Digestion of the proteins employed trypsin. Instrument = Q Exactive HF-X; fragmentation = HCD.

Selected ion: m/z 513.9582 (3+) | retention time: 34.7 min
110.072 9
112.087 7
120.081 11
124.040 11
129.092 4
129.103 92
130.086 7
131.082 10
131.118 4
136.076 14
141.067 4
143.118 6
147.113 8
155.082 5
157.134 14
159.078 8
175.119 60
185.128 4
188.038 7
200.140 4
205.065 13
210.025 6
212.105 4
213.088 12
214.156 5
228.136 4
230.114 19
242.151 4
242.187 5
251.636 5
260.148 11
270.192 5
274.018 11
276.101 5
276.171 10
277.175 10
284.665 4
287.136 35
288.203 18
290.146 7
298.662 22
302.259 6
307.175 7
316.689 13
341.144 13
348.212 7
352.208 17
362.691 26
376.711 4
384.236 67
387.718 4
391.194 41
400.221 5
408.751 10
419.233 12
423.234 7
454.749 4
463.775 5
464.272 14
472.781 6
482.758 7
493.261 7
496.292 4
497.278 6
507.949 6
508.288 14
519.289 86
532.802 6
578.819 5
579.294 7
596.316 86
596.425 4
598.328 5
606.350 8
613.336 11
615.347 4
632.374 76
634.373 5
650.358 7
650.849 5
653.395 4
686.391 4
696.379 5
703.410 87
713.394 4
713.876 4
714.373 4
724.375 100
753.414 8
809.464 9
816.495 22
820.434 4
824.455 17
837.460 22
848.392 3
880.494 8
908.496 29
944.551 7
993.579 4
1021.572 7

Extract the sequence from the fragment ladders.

The 3+ precursor ion, m/z 513.9582, has neutral mass 1538.853 Da.

The y series is read from the C-terminus and starts from water plus a proton (19.018):
y1 175.119: +156.101 = R
y2 290.146: +115.027 = D
y3 391.194: +101.048 = T
y4 519.289: +128.095 = K
y5 632.374: +113.085 = L/I
y6 703.410: +71.036 = A
y7 816.495: +113.085 = L/I
y8 944.551: +128.056 = Q
Subtracting the last y ion from MH+: 595.31 = an open gap

b-ion series, N-terminus onward, starting at 1.007 (a proton):
b2 270.192: +269.185 = a gap that fits L/I + R (order open)
b3 384.236: +114.044 = N
b5 596.316: +212.080 = a gap that fits D + P (order open)
b6 724.375: +128.059 = Q
b7 837.460: +113.085 = L/I
b8 908.496: +71.036 = A
b9 1021.572: +113.076 = L/I

Sequence with mass gaps: [269.185]N[212.080]QLALKTDR. Mass does not tell L from I, so L stands for either.

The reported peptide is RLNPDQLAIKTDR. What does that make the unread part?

269.185 = RL (calculated 269.185)
212.080 = PD (calculated 212.080)
The peptide's calculated mass is 1538.853 Da.

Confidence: 0.99
Peak labels:
immonium R-NH3	112.087
internal-LA-CO	157.134
y1	175.119
internal-LA	185.128
internal-LN-CO	200.140
internal-NP	212.105
internal-PD	213.088
internal-QL-CO	214.156
internal-LN	228.136
internal-QL	242.151
internal-IK	242.187
y4-NH3(2+)	251.636
y4(2+)	260.148
b2	270.192
y2	290.146
b5(2+)	298.662
y5(2+)	316.689
internal-PDQ	341.144
y6(2+)	352.208
b6(2+)	362.691
b3	384.236
y3	391.194
y7(2+)	408.751
b7(2+)	419.233
b8(2+)	454.749
y8-H2O(2+)	463.775
y8-NH3(2+)	464.272
y8(2+)	472.781
precursor-NH3(3+)	508.288
y4	519.289
y10(2+)	578.819
b5-NH3	579.294
b5	596.316
y5-NH3	615.347
y5	632.374
y6-NH3	686.391
a6	696.379
y6	703.410
b6	724.375
a7	809.464
y7	816.495
b7-NH3	820.434
b7	837.460
b8	908.496
y8	944.551
a9	993.579
b9	1021.572